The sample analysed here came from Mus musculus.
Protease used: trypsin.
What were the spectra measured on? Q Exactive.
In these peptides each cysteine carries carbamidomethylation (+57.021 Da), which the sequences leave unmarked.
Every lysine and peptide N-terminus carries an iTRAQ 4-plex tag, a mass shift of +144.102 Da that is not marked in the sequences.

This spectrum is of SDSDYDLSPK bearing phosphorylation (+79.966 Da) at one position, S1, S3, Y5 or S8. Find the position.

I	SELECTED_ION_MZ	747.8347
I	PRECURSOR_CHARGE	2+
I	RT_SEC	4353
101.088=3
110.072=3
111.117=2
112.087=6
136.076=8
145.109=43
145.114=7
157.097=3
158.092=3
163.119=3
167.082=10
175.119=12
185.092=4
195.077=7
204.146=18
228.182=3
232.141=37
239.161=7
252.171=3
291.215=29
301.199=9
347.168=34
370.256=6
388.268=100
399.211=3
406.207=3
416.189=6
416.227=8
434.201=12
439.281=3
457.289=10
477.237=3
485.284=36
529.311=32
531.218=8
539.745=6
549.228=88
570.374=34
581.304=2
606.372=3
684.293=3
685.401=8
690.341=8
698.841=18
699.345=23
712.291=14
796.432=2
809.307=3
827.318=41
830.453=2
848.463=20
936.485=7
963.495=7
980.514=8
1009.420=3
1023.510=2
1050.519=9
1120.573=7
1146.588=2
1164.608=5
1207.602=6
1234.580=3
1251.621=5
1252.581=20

Position of the modification: S8. Written out: SDSDYDLS(+79.97)PK. S8 accounts for b5 at 712.291 and b6 at 827.318, which Y5 cannot do. A fit to b4 at 549.228, b5 at 712.291 and b6 at 827.318 is obtained with S8 and not with S3. The ions b1 at 232.141, b4 at 549.228 and b6 at 827.318 fit S8 and not S1.

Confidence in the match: firm, 99%
Fragment matches:
291.215  y1
388.268  y2
232.141  b1
347.168  b2
434.201  b3
549.228  b4
712.291  b5
827.318  b6
370.256  y2-H2O
457.289  y3-H3PO4
570.374  y4-H3PO4
685.401  y5-H3PO4
848.463  y6-H3PO4
963.495  y7-H3PO4
1050.519  y8-H3PO4
416.189  b3-H2O
531.218  b4-H2O
809.307  b6-H2O
1009.420  b8-H3PO4
204.146  a1
406.207  a3
684.293  a5
698.841  prec-H3PO4 2+
136.076  imm(Y)
145.109  whole tag
699.345  prec-H3PO4 2+ isotope